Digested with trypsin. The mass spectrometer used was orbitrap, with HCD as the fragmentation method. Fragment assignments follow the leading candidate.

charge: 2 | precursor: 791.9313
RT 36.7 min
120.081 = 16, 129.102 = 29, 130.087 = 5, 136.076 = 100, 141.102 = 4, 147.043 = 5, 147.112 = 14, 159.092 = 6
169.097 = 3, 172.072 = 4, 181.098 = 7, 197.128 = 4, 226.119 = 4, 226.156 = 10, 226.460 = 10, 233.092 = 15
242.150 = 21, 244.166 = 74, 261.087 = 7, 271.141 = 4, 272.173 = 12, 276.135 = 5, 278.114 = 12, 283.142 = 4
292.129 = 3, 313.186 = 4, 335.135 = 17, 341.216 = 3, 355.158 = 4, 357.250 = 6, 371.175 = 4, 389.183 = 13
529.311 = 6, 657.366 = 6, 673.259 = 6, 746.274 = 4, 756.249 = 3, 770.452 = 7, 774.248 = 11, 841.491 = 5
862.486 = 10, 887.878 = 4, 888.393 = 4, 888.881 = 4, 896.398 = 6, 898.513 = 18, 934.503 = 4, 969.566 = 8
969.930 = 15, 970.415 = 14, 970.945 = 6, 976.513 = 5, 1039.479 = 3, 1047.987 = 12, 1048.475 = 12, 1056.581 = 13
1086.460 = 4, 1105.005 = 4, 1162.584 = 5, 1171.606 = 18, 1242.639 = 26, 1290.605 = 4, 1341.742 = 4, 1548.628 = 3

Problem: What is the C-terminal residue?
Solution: Arginine, symbol R.

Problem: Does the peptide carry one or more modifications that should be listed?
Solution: The answer is no.

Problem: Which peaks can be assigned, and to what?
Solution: b_3 = 242.150, y_2 = 272.173, int. ALQ = 313.186, b_4 = 341.216, y_5 = 529.311, y_6 = 657.366, y_7 = 770.452, y_8 = 841.491, y_9 = 898.513, y_11 = 1056.581, y_12 = 1171.606, y_13 = 1242.639

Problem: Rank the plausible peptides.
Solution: GALVADSAGALQASVPR
Estimated probability: 0.99

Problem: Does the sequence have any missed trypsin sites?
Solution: Count: 0.